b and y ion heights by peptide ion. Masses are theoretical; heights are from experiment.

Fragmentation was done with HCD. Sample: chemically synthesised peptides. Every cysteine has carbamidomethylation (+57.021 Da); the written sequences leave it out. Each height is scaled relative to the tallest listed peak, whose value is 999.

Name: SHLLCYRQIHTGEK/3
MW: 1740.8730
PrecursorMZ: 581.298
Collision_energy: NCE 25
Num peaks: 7
147.113 55 y1+
225.098 555 b2+
338.182 166 b3+
646.314 111 y10++
702.856 444 y11++
759.398 999 y12++
798.391 111 b13++

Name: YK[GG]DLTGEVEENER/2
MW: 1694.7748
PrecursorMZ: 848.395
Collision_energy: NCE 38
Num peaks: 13
175.119 430 y1+
304.162 90 y2+
406.208 80 b2+
418.204 300 y3+
521.235 230 b3+
547.247 310 y4+
676.290 210 y5+
775.358 390 y6+
904.401 150 y7+
961.422 879 y8+
1062.470 999 y9+
1175.554 609 y10+
1290.581 939 y11+

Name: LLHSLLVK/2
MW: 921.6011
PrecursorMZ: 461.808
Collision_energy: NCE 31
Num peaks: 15
147.113 330 y1+
227.175 100 b2+
246.181 110 y2+
348.724 999 y6++
359.265 40 y3+
364.234 130 b3+
405.266 250 y7++
451.266 230 b4+
472.349 50 y4+
559.381 280 y5+
564.350 120 b5+
677.434 110 b6+
696.440 440 y6+
776.503 30 b7+
809.524 60 y7+

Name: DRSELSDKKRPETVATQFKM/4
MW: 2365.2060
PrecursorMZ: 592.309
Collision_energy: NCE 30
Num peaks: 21
150.058 333 y1+
278.153 444 y2+
425.222 111 y3+
488.210 222 b4+
521.961 555 y13+++
547.957 333 b14+++
560.303 222 y14+++
571.636 555 b15+++
605.318 555 b16+++
627.008 111 y16+++
648.004 999 b17+++
654.328 111 y5+
697.027 666 b18+++
718.390 222 y12++
725.365 222 y6+
782.437 333 y13++
803.353 444 b7+
821.431 111 b14++
856.950 222 b15++
907.474 111 b16++
971.503 444 b17++

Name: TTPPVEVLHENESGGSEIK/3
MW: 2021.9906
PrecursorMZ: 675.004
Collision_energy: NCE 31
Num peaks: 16
147.113 420 y1+
203.103 340 b2+
260.197 440 y2+
590.314 160 y6+
593.770 120 y11++
677.346 280 y7+
699.847 60 y13++
764.368 280 y14++
806.389 160 y8+
813.902 140 y15++
862.429 899 y16++
910.955 999 y17++
920.432 380 y9+
1049.475 220 y10+
1186.533 180 y11+
1299.618 80 y12+